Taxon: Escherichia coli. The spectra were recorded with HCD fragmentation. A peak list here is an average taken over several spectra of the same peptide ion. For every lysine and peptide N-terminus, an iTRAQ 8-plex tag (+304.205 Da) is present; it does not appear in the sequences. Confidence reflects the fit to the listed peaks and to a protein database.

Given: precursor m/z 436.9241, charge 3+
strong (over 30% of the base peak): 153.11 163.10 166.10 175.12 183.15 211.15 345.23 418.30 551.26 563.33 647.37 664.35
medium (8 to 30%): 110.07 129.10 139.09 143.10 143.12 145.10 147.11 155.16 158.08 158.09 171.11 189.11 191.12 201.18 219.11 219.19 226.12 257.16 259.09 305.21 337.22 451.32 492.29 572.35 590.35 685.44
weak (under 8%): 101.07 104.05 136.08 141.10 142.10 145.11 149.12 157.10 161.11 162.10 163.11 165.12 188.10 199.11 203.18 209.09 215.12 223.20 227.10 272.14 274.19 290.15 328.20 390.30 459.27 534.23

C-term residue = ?
The residue is arginine (R).

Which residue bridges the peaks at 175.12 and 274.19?
The two peaks differ by 99.07; this matches valine (V), residue mass 99.07.

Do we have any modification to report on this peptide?
No modification to report.

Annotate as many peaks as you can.
175.12: y1, 274.19: y2, 345.23: y3, 492.29: y4, 563.33: y5, 418.30: b1, 590.35: b3, 647.37: b4, 158.09: y1-NH3, 257.16: y2-NH3, 328.20: y3-NH3, 390.30: a1, 290.15: AFA internal, 305.21: tag ion

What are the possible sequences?
1. IGDGVAFAVR, probability 0.99

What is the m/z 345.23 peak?
The peak at m/z 345.23 comes from y3, that is, the last 3 residues (AVR), charge 1+.